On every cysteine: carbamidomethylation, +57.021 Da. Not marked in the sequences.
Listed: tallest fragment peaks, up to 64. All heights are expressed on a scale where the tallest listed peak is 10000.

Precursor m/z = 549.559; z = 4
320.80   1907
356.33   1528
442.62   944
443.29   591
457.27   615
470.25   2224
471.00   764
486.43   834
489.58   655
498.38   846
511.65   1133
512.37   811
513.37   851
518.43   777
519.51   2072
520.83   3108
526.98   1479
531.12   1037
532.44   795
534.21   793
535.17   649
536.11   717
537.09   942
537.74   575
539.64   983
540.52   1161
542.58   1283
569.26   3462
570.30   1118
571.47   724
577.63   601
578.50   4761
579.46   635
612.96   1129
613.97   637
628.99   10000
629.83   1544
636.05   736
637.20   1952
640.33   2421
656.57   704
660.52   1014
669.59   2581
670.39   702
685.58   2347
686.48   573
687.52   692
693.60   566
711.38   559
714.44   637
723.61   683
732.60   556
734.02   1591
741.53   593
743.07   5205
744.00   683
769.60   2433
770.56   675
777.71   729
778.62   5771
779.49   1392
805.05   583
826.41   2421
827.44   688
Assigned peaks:
y9^2+	486.43
y11^2+ +AI	578.50
y12^2+ +T	628.99
y13^2+ +L	685.58
y14^2+ +D	743.07
y15^2+ +A	778.62
y15^3+	519.51
b4	498.38
b5 +A	569.26
b6 +A	640.33
b7 +A	711.38
b8 +D	826.41
b10^2+ +LT	520.83
b12^2+ +AI	612.96
a4 or b9^2+	470.25
b5 iso1	570.30
Likeliest peptide: (+42.01)-LLDNAAADLTAISGQKPLITK (likely)
Measured neutral mass: 2194.207 Da

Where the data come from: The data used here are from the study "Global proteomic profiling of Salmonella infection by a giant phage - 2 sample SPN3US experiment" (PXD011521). The protein sample was treated with trypsin for digestion. Acquisition was done on LTQ Orbitrap Velos. Fragment m/z values are accurate only to about 0.5.